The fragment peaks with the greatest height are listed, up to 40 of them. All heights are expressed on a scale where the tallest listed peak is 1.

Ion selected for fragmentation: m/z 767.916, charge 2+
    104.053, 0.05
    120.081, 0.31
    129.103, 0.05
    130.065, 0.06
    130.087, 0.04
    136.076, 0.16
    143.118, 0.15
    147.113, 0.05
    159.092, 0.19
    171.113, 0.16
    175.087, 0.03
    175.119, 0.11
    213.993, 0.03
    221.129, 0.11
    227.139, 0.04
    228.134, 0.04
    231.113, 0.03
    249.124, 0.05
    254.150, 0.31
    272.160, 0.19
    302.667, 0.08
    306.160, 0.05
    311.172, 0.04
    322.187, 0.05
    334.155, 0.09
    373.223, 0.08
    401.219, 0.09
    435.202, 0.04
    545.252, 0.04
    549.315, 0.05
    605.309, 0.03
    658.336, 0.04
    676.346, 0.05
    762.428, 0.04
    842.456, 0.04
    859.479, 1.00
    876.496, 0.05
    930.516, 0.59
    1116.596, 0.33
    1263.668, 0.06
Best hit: GLTFWAPNVNIFR
Confidence: 99%
Other candidates: n/a
Mods: none | Molecular formula: C74H107N19O17 | Theoretical neutral mass: 1533.8092 Da | Order not shown by the fragments: G1-L2, N8-V9, N10-I11
Marked peaks: y7+ (859.48), y8+ (930.52), y9+ (1116.60), imm F (120.08), b3-H2O+ (254.15), b3+ (272.16), imm W (159.09), b2+ (171.11), a2+ (143.12), TF-CO internal (221.13), y1+ (175.12), b4-H2O+ (401.22), FW internal (334.16), y10+ (1263.67), y4+ (549.32), y2+ (322.19), FW-CO internal (306.16), TF internal (249.12), b6+ (676.35), y7-NH3+ (842.46), NI internal (228.13), TFW internal (435.20), b6-H2O+ (658.34), PNV internal (311.17), y6+ (762.43), b5+ (605.31), TF-H2O internal (231.11)

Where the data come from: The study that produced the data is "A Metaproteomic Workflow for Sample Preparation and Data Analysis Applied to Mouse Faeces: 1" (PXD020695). Methodological study of metaproteomics on mouse faeces, assessing sample preparation (with or without low speed centrifugation to remove debris) and data analysis strategies such as metagenome-derived versus single-organism databases and one- versus two-step searches. Metaproteome results are compared with metagenome taxonomy and function. Sample details: organism: mouse gut metagenome; material: faeces. Enzymatic digestion was performed using trypsin. Instrument: Q Exactive HF (fragmentation by HCD).